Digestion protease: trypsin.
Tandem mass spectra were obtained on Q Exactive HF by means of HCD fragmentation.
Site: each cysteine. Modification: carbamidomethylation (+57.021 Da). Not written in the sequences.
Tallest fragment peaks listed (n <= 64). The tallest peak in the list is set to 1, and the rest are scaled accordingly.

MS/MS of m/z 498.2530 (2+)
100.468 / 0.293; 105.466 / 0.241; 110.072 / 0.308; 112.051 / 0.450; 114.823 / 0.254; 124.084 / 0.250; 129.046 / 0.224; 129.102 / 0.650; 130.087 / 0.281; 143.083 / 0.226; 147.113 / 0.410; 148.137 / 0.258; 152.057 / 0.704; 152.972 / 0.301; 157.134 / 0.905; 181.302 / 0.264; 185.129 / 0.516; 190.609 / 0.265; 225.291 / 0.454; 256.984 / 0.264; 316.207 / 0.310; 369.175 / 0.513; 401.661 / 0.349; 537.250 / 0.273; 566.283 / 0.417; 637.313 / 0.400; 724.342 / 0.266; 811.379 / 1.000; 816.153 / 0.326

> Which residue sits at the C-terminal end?
Lysine, K.

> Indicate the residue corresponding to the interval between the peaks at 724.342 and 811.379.
gap=87.037; residue=serine (S); residue mass=87.032

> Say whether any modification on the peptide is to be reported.
None to report.

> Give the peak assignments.
129.102 is y1-H2O, 130.087 is y1-NH3, 147.113 is y1, 157.134 is a2, 185.129 is b2, 566.283 is y6, 637.313 is y7, 724.342 is y8, 811.379 is y9

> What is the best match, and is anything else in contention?
LASSASSSSAK, 99%

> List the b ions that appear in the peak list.
b2.

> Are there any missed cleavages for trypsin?
Missed sites: 0.

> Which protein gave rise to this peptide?
AT-hook motif nuclear-localized protein 14 (AHL14, A1L4X7, Arabidopsis thaliana), residues 126 to 136; the same sequence is also encoded elsewhere (other genes: 1).